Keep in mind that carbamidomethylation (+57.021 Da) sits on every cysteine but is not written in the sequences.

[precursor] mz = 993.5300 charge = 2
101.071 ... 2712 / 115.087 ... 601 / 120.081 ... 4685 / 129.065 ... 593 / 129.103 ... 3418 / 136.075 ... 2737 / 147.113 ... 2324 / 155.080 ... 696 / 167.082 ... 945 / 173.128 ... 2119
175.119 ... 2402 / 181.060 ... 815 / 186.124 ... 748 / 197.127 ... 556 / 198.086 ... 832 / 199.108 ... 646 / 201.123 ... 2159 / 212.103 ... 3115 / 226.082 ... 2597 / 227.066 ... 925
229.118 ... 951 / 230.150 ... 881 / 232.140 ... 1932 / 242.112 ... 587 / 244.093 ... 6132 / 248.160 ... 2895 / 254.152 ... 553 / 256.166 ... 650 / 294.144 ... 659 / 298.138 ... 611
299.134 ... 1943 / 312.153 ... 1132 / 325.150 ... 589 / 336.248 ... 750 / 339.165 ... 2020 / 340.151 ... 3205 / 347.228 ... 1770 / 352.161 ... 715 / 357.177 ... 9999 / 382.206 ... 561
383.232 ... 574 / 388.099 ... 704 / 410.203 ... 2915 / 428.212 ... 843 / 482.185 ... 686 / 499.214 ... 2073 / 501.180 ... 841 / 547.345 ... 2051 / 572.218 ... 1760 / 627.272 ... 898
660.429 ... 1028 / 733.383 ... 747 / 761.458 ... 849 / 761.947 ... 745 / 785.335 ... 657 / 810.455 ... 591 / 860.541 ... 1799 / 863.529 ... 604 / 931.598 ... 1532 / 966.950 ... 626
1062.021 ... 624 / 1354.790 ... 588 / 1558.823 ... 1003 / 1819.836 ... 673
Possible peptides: {"QDLAPNSAEQASILSLVTK with an M+1 precursor": 0.50, "QDLAPN[Deamidated]SAEQASILSLVTK": 0.30, "QDLAPNSAEQ[Deamidated]ASILSLVTK": 0.10}
Taxon: Homo sapiens | Measured neutral mass: 1985.045 Da (M+1 peak)
Peak identities, assuming the first: a1 = 101.07 | y1-H2O = 129.10 | y1 = 147.11 | int(SI-CO) = 173.13 | int(SI) = 201.12 | int(PN) = 212.10 | b2-H2O = 226.08 | b2-NH3 = 227.07 | int(DL) = 229.12 | y2-H2O = 230.15 | b2 = 244.09 | y2 = 248.16 | int(PNS) = 299.13 | b3-H2O = 339.17 | b3-NH3 = 340.15 | y3 = 347.23 | b3 = 357.18 | b4-H2O = 410.20 | b4 = 428.21 | int(PNSAE) = 499.21 | y5 = 547.35 | int(PNSAEQ) = 627.27 | y6 = 660.43 | y8 = 860.54

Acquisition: The sample was obtained from Homo sapiens. The spectra were recorded with HCD fragmentation.